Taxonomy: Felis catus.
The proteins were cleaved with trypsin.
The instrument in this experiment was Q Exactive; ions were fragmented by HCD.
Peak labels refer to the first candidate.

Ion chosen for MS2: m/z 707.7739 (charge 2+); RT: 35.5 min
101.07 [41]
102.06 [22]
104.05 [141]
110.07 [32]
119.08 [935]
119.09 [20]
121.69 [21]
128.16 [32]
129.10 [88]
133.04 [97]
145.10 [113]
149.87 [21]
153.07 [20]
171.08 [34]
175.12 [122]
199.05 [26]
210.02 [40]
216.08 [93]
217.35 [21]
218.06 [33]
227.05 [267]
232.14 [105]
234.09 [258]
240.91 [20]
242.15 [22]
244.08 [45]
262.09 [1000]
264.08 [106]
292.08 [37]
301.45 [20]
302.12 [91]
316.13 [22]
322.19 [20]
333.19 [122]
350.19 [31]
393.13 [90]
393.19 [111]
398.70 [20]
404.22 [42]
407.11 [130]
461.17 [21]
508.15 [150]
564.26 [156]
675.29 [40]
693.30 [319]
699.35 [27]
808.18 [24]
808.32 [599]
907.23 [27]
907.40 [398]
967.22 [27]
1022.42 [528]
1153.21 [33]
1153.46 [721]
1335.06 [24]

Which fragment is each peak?
  262.09 b2
  1153.46 y10
  808.32 y7
  1022.42 y9
  907.40 y8
  693.30 y6
  234.09 a2
  564.26 y5
  508.15 b4
  104.05 imm. M
  407.11 internal-C[Carbamidomethyl]MD
  333.19 y3
  175.12 y1
  264.08 internal-C[Carbamidomethyl]M-CO
  232.14 y2
  133.04 imm. C(cam)
  393.13 b3
  244.08 b2-H2O
  404.22 y4
  675.29 y6-H2O
  292.08 internal-C[Carbamidomethyl]M
  102.06 imm. E

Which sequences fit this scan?
TC[Carbamidomethyl]MDVDEC[Carbamidomethyl]ATGR, 99%

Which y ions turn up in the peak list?
y1, y2, y3, y4, y5, y6, y7, y8, y9 and y10.